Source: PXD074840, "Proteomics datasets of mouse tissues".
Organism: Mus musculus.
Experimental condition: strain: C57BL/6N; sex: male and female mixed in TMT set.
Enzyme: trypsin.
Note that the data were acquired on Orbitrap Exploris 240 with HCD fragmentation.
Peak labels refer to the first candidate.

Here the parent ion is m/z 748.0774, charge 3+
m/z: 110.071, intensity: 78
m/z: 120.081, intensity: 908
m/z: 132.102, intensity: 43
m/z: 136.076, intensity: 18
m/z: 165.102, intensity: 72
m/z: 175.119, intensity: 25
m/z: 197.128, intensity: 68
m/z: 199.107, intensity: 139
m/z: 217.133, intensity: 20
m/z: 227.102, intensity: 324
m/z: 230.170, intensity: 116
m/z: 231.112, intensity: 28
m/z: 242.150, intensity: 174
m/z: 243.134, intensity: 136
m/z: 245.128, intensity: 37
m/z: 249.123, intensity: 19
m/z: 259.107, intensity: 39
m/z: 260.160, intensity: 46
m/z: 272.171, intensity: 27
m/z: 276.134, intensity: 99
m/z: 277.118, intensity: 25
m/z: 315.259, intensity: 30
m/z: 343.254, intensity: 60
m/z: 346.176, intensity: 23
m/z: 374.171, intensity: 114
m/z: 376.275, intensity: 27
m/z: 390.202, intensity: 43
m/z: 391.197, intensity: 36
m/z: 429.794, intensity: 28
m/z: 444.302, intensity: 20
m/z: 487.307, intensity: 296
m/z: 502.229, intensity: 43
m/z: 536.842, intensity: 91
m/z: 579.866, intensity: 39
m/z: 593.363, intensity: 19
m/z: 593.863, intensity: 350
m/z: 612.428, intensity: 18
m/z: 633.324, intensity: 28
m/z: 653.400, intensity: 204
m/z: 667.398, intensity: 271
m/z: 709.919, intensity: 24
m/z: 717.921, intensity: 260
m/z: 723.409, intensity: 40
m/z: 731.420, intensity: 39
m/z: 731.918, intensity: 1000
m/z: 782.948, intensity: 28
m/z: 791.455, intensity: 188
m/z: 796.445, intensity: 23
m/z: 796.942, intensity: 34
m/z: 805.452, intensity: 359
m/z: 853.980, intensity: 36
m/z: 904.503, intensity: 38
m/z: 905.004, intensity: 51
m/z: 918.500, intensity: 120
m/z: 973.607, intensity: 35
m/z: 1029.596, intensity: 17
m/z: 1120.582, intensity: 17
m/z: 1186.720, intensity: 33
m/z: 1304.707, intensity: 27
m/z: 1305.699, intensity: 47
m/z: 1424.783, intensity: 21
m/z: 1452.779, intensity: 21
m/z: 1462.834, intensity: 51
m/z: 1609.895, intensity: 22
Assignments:
* 132.102 = y1 +L
* 260.160 = y2 +Q
* 633.324 = y5 +PEF
* 343.254 = b1 +[+229.1629]-L
* 444.302 = b2 +T
* 429.794 = b4^2+ +GK[+229.1629]
* 973.607 = b5 +D
* 487.307 = b5^2+
* 536.842 = b6^2+ +V
* 1186.720 = b7 +N
* 593.863 = b7^2+
* 667.398 = b8^2+ +F
* 1462.834 = b9 +E
* 731.918 = b9^2+
* 1609.895 = b10 +F
* 805.452 = b10^2+
* 853.980 = b11^2+ +P
* 918.500 = b12^2+ +E
* 242.150 = y2-H2O
* 243.134 = y2-NH3
* 390.202 = y3-NH3
* 723.409 = b9-NH3^2+
* 796.445 = b10-H2O^2+
* 796.942 = b10-NH3^2+
* 315.259 = a1
* 199.107 = int(PE-CO)
* 217.133 = int(FP-CO)
* 227.102 = int(PE)
* 245.128 = int(FP)
* 249.123 = int(FE-CO)
* 259.107 = int(FE-H2O)
* 276.134 = int(FQ)
* 277.118 = int(FE)
* 374.171 = int(EFP)
* 502.229 = int(PEFQ)
* 120.081 = immonium F
* 230.170 = intact tag
Sequences that fit:
* [+229.1629]-LTGK[+229.1629]DVNFEFPEFQL, probability 99%
Modifications: a TMT 6/10/11-plex tag on the N-terminus and a TMT 6/10/11-plex tag on K4; Calculated monoisotopic mass: 2241.2087 Da; Mass error: +0.7 ppm; Bonds covered: 13 of 14; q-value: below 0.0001; Taxon: Mus musculus; Precursor neutral mass: 2241.210 Da; Residues whose order the peaks leave open: G3-K4